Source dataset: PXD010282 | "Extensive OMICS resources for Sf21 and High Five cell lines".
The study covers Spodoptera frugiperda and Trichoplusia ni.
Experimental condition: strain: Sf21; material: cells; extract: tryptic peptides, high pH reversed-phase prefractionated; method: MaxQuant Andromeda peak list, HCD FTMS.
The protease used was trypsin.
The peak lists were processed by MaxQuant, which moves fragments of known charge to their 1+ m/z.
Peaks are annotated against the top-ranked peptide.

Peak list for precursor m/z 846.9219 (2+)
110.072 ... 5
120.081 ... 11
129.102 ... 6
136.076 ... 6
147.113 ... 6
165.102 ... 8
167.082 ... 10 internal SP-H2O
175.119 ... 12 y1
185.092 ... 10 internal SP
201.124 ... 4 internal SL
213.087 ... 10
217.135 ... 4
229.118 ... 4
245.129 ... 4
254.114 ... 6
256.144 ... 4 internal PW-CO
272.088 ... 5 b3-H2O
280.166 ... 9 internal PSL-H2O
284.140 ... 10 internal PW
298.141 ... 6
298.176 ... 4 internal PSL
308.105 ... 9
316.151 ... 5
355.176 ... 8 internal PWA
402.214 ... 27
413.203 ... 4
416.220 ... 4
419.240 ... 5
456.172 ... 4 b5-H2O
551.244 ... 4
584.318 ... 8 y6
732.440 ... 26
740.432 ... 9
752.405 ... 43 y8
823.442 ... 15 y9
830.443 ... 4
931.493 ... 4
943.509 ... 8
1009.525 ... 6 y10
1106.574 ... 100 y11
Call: DSSPSLPWAPAPAGPSR
Confidence: highly likely, 90%
Other candidates: n/a
Modifications: none; Precursor error: +1.5 ppm; Intensity explained: 58%; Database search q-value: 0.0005; Residues whose order the peaks leave open: D1-L6, P10-A11, P12-S16